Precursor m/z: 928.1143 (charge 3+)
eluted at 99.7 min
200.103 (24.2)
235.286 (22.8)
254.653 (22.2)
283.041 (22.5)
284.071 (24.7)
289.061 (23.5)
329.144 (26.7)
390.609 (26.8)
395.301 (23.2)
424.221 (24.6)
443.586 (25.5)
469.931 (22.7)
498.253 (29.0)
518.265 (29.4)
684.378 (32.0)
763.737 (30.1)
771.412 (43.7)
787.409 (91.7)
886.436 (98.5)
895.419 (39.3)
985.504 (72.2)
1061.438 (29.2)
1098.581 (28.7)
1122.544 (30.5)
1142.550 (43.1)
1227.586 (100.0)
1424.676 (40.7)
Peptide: AQEIAQQNHMPC[Carbamidomethyl]IYLVDSGGANLPR 0.90
Formula: C118H188N36O38S2
Theoretical neutral mass: 2781.3327 Da
Matched intensity: 34%
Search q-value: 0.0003
Observed mass: 2781.321 Da
Order not fixed by the main ion series: A1-Q2, I4-Y14, G19-R25
Matched peaks: [(684.378, "y7"), (771.412, "y8"), (886.436, "y9"), (985.504, "y10"), (1098.581, "y11"), (200.103, "b2"), (329.144, "b3"), (424.221, "b4-H2O")]

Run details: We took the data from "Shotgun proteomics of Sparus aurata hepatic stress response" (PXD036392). organism=Sparus aurata. The proteins were cleaved with trypsin. The experiment used Q Exactive as its mass spectrometer.